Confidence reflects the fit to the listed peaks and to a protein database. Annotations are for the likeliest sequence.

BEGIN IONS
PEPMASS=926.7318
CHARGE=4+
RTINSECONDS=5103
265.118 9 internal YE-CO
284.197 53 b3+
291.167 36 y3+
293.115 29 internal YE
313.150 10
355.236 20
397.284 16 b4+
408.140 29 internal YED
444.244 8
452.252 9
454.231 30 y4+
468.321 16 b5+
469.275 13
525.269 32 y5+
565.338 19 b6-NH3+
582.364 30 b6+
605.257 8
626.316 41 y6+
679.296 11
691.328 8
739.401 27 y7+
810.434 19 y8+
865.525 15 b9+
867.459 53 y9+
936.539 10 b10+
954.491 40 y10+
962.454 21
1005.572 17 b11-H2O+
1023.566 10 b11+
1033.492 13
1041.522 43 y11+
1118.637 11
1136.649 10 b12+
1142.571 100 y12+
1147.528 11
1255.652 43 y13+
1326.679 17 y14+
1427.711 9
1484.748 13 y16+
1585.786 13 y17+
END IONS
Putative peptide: VAIIANPSVASLYEDALVYETGTAITSSGALTAYSGK (confidence 99%)
Modified residues: none; Chemical formula: C165H263N39O57; Calculated mass: 3702.8880 Da; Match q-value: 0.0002; From protein: Phosphoenolpyruvate carboxykinase (ATP) (SMACR_00695, A0A8S8ZZC0); Position in protein: 68-104; Measured neutral mass: 3702.898 Da; Residues whose order the peaks leave open: V1-I3, P7-V9, Y13-E20, G22-T23, S35-K37

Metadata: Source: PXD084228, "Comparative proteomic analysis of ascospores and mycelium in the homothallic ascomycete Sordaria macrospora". The material is from Sordaria macrospora. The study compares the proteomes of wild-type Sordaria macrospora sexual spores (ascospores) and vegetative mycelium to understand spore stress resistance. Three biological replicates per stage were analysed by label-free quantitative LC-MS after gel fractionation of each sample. Experimental condition: genotype: wild type; medium: SWG medium. Digestion enzyme: trypsin. The fragmentation method was HCD, and the measurements were made on Q Exactive HF.